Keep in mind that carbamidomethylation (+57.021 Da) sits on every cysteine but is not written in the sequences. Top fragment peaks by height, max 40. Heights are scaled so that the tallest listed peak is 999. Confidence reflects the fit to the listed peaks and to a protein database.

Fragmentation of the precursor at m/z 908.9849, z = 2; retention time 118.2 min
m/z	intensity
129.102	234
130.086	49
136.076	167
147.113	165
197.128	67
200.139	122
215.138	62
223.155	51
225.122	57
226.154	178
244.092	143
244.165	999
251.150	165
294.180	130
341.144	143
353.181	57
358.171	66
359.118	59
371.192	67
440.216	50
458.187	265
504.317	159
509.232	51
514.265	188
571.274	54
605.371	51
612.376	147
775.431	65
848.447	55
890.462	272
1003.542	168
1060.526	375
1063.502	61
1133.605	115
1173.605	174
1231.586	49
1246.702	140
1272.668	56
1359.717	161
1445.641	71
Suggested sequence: none found

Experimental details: Organism(s): Mus musculus. For digestion, trypsin was used. Run on Q Exactive Plus.